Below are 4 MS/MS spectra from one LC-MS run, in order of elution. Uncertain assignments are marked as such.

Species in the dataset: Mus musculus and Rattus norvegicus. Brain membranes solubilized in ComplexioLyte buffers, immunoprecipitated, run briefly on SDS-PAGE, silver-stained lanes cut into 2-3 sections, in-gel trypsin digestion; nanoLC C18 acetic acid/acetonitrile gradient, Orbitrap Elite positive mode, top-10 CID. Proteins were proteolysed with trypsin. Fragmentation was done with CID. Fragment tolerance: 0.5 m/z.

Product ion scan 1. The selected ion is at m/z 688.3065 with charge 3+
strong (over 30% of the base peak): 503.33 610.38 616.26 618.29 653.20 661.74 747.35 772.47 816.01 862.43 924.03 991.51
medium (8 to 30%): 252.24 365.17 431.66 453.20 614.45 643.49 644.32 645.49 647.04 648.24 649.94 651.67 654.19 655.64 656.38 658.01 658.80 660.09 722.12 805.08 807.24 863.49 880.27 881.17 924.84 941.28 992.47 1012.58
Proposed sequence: ESSESTNTTIEDEDTKVR and a sodium ion in place of a proton (+21.982 Da), position not fixed by the fragments
Confidence: strong
Annotated peaks:
m/z 503.33: y4
m/z 252.24: y4++
m/z 618.29: y5
m/z 747.35: y6
m/z 862.43: y7
m/z 991.51: y8
m/z 805.08: y14++
m/z 880.27: y15++
m/z 924.03: y16++
m/z 616.26: y16+++
m/z 658.80: b12++
m/z 649.94: b12-H2O++
m/z 863.49: y7 13C
m/z 992.47: y8 13C

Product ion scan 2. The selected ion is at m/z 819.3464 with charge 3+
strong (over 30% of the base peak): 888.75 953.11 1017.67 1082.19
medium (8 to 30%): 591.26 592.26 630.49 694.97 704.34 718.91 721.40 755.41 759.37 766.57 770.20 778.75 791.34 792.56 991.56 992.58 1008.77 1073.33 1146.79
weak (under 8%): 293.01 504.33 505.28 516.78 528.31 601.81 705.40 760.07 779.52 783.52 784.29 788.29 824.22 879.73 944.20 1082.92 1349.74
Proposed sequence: YEEEEEEEEGGISTQQC(+57.02)RPR picked at isotope +1
Confidence: moderate
Annotated peaks:
m/z 516.78: y8++
m/z 601.81: y10++
m/z 630.49: y11++
m/z 694.97: y12++
m/z 759.37: y13++
m/z 824.22: y14++
m/z 888.75: y15++
m/z 953.11: y16++
m/z 1017.67: y17++
m/z 1082.19: y18++
m/z 1146.79: y19++
m/z 293.01: b2
m/z 791.34: b6-H2O
m/z 1008.77: y17-H2O++ or y17-NH3++
m/z 1073.33: y18-H2O++ or y18-NH3++

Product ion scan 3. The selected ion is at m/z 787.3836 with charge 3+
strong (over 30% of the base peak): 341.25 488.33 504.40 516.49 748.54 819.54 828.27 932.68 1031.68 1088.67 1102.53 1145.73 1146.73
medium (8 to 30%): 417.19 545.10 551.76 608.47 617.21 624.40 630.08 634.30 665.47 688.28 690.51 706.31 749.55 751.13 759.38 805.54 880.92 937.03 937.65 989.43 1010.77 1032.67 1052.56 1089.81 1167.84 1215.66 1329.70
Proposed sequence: EC(+57.02)PPC(+47.98)AAPDLLGGPSVFIFPPK
Confidence: very weak
Annotated peaks:
m/z 341.25: y3
m/z 488.33: y4
m/z 748.54: y6
m/z 1031.68: y9
m/z 516.49: y9++
m/z 1088.67: y10
m/z 545.10: y10++
m/z 1145.73: y11
m/z 630.08: y12++
m/z 828.27: y16++
m/z 706.31: b6
m/z 989.43: b9
m/z 1102.53: b10
m/z 551.76: b10++
m/z 1215.66: b11
m/z 608.47: b11++
m/z 1329.70: b13
m/z 665.47: b13++
m/z 937.03: b18++
m/z 1010.77: b19++
m/z 617.21: b5-H2O
m/z 688.28: b6-H2O
m/z 759.38: b7-H2O
m/z 749.55: y6 13C
m/z 1032.67: y9 13C
m/z 1089.81: y10 13C
m/z 1146.73: y11 13C

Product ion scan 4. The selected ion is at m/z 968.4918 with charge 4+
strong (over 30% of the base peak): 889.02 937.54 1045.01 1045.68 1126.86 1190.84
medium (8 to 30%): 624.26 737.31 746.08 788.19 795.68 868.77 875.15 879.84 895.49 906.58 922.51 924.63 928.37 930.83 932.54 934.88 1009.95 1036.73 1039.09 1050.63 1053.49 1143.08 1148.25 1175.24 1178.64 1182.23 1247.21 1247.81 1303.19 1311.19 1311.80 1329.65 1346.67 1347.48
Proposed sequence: VHEEEIAELQAQIQYAQISVEMDVSSKPDLSAALK picked at isotope +1
Confidence: moderate
Competing matches: VHEEEIAELQAQIQYAQ(+0.98)ISVEMDVSSKPDLSAALK, very weak; VHEEEIAELQ(+0.98)AQIQYAQISVEMDVSSKPDLSAALK, very weak; VHEEEIAELQAQ(+0.98)IQYAQISVEMDVSSKPDLSAALK, very weak
Annotated peaks for the leading candidate:
m/z 889.02: y17++
m/z 1009.95: y19++
m/z 1045.01: y20++
m/z 1126.86: y21++
m/z 1190.84: y22++
m/z 1247.21: y23++
m/z 1311.19: y24++
m/z 1346.67: y25++
m/z 624.26: b5
m/z 737.31: b6
m/z 937.54: b8
m/z 1050.63: b9
m/z 1178.64: b10
m/z 746.08: b13++
m/z 924.63: y9-H2O